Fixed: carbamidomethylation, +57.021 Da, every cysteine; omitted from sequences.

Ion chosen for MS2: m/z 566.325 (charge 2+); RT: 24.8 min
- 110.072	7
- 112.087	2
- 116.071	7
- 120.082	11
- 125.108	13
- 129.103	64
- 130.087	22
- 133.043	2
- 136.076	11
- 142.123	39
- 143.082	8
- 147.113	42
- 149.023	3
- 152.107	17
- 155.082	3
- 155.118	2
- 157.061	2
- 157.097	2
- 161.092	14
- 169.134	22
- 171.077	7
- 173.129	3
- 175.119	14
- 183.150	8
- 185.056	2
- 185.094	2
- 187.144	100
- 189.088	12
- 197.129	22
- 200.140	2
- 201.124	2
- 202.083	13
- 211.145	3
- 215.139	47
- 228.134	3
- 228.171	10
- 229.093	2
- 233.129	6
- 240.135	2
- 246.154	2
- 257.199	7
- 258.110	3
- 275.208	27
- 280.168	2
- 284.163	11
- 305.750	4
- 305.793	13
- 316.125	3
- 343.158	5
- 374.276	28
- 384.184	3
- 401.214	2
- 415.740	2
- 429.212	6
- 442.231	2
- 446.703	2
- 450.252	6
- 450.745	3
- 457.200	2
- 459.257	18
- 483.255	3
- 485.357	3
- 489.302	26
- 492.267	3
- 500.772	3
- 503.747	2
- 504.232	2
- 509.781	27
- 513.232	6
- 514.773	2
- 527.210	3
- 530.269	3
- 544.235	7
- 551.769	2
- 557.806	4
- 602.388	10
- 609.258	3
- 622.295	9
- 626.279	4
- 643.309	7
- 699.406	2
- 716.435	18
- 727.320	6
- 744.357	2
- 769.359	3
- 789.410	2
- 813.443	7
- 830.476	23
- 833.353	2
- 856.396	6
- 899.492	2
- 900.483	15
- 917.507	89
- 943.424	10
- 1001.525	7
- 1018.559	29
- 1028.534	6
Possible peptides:
1. LTSNNIDVKK (very strong, 99%)
Formula: C48H86N14O17
Bonds covered: 9 of 9
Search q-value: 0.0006
From protein: Apolipoprotein D (APOD, P05090)
Location: 167-176
Organism: Homo sapiens
Neutral mass: 1130.635 Da
Assigned peaks: 129.103 -> y1-H2O, 130.087 -> y1-NH3, 147.113 -> y1, 161.092 -> int TS-CO, 171.077 -> int TS-H2O, 187.144 -> a2, 189.088 -> int TS, 197.129 -> b2-H2O, 200.140 -> int NI-CO, 202.083 -> int SN, 215.139 -> b2, 228.134 -> int NI, 228.171 -> int VK, 229.093 -> int NN, 257.199 -> y2-H2O, 275.208 -> y2, 284.163 -> b3-H2O, 316.125 -> int SNN, 374.276 -> y3, 415.740 -> y7^2+, 429.212 -> int SNNI, 442.231 -> int NIDV, 450.252 -> y8-H2O^2+, 450.745 -> y8-NH3^2+, 459.257 -> y8^2+, 489.302 -> y4, 500.772 -> y9-H2O^2+, 509.781 -> y9^2+, 513.232 -> b5-NH3, 557.806 -> precursor-NH3^2+, 602.388 -> y5, 699.406 -> y6-NH3, 716.435 -> y6, 813.443 -> y7-NH3, 830.476 -> y7, 899.492 -> y8-H2O, 900.483 -> y8-NH3, 917.507 -> y8, 1001.525 -> y9-NH3, 1018.559 -> y9

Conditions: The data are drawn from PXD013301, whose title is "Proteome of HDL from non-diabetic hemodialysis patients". Biological source: Homo sapiens. The study characterises the protein composition of HDL particles isolated from plasma of non-diabetic hemodialysis patients and compares it with HDL from healthy potential kidney donors. Label-free quantification identifies HDL proteins that are more or less abundant in hemodialysis patients. Recorded for this sample: material: HDL from plasma; clinical group: hemodialysis, non-diabetic. The peptides result from digestion with trypsin. Instrument = Q Exactive.